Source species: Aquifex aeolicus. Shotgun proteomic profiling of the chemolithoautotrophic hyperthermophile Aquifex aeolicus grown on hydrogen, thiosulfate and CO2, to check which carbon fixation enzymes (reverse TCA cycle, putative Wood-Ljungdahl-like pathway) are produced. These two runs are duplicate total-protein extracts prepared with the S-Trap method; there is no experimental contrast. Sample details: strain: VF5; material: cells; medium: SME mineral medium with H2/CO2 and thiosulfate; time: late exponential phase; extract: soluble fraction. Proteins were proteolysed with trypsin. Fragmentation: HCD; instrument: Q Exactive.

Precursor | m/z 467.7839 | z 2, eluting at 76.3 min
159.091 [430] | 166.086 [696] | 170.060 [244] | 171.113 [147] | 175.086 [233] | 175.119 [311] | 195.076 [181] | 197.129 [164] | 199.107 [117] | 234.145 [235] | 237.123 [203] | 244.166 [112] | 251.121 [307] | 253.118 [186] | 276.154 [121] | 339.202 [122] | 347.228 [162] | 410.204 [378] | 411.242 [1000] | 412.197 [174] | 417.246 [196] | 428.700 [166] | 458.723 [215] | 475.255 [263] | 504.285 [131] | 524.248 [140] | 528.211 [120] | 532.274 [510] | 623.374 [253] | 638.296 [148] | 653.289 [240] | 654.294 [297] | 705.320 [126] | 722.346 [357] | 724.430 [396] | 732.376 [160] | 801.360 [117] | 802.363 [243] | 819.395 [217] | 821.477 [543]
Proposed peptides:
#1 IPTYLISK, probability 99%
Formula: C45H75N9O12; Mass error: -0.3 ppm; Matched intensity: 28%; Backbone bonds with an ion: 6 of 7; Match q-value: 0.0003; Protein: Uncharacterized protein aq_983 (aq_983, O67109); Position in protein: 179-186; Measured neutral mass: 933.553 Da; Stretches of unproven order: S7-K8
Annotation: 234.145 -> y2 +SK, 347.228 -> y3 +I, 623.374 -> y5 +YL, 724.430 -> y6 +T, 821.477 -> y7 +P, 411.242 -> y7^2+, 475.255 -> b4